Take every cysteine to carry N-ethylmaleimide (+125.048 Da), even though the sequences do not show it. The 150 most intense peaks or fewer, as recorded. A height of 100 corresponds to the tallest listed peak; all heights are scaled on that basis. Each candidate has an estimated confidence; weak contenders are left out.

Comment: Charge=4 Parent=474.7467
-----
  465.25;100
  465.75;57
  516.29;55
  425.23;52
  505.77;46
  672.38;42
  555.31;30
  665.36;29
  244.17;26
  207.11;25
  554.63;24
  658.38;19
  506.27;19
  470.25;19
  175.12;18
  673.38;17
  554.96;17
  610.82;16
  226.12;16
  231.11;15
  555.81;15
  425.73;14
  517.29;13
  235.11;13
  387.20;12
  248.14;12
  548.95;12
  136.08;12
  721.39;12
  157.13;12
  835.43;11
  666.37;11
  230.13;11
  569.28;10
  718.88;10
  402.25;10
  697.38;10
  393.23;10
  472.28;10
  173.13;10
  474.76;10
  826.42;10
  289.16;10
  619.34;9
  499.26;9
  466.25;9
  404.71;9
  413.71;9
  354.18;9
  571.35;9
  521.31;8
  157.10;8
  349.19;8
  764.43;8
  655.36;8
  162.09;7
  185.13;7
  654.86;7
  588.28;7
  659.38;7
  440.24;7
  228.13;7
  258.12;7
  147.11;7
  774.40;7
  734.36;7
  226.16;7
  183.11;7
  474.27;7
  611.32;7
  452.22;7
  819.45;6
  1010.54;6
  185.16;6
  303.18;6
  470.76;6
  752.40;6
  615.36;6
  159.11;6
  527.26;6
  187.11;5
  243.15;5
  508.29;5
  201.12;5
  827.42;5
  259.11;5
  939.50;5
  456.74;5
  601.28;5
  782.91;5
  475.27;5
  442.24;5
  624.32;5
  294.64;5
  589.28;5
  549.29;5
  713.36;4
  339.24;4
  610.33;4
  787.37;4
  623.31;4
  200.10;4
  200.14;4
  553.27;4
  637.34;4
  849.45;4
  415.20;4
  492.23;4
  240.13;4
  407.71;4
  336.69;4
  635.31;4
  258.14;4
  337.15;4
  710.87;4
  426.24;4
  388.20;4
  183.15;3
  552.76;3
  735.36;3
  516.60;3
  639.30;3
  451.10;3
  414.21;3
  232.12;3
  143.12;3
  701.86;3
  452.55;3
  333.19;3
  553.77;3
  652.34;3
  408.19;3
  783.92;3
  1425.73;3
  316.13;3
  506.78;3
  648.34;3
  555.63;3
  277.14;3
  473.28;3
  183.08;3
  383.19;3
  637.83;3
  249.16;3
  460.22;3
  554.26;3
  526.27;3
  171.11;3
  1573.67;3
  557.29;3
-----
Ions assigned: y1 (175.12), y2 (303.18), y3 (440.24), y4 (569.28), y5 (697.38), y5++ (349.19), y6 (826.42), y6++ (413.71), y7 (939.50), y7++ (470.25), y8 (1010.54), y8++ (505.77), y9++ (555.31), y10++ (619.34), y11++ (654.86), y12++ (718.88), y13++ (782.91), y14+++ (554.63), b2 (235.11), b4 (460.22), b5 (588.28), b7 (787.37), y6-H2O++ (404.71), y10-H2O++ (610.33), y10-NH3++ (610.82), y13-NH3++ (774.40), a2 (207.11), int PQQ (354.18), int PQQAQ (553.27), int PQQAQV (652.34), y6++ 13C (414.21), y7++ 13C (470.76), y8++ 13C (506.27), y14+++ 13C (554.96), y9++ 13C (555.81), b5 13C (589.28), y10-NH3++ 13C (611.32), y11++ 13C (655.36), y6 13C (827.42)
Proposed sequence: FSPQQAQVALEKEHQR (prob. 0.99)
Monoisotopic mass: 1894.9650 Da | Explained intensity: 30% | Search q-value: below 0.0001 | Organism: Drosophila melanogaster | Measured neutral mass: 1894.958 Da

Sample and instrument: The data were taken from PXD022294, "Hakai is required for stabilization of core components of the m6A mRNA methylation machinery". Derived from Drosophila melanogaster. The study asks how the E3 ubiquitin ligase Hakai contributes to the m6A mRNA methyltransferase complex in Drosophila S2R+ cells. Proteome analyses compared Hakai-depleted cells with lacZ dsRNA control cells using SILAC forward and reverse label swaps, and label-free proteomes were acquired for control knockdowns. The sample: strain: S2R+; material: cells; genotype: control knockdown (lacZ dsRNA). The sample was digested using trypsin. Instrument: Q Exactive Plus, HCD.